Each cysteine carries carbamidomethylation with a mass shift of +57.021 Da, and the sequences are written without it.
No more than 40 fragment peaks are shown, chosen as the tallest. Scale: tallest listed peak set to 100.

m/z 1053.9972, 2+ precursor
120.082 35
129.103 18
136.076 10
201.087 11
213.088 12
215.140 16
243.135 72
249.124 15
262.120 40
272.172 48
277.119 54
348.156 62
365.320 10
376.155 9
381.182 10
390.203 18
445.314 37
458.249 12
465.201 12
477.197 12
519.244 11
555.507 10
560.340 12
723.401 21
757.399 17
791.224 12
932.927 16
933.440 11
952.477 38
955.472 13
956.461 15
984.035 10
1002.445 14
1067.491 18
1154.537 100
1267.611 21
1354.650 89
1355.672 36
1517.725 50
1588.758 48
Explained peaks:
ion	m/z
y_4	445.314
y_5 +D	560.340
y_6 +Y	723.401
y_8 +ND	952.477
y_9 +D	1067.491
y_10 +S	1154.537
y_11 +L	1267.611
y_12 +S	1354.650
y_13 +Y	1517.725
y_14 +A	1588.758
y_16++ +FE	932.927
b_2 +IE	243.135
b_3 +F	390.203
b_4 +E	519.244
y_1-H2O	129.103
a_2	215.140
int EA	201.087
int EF-CO	249.124
int EF	277.119
int FEA	348.156
int EFEA	477.197
F immonium	120.082
Y immonium	136.076
Candidates, best first: {"IEFEAYSLSDNDYDGIKK": 0.99}
Mods: none
Molecular formula: C94H139N21O34
Error: +0.2 ppm
Bond coverage: 12 of 17
From protein: BRCA2 and CDKN1A-interacting protein (BCCIP, Q9P287)
Location: 59-76
Species: Homo sapiens
Observed mass: 2105.980 Da
Residues the ladder does not order: I1-E2, N11-D12, G15-K18

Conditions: In terms of species, the sample is from Homo sapiens. Fragmentation was carried out by HCD.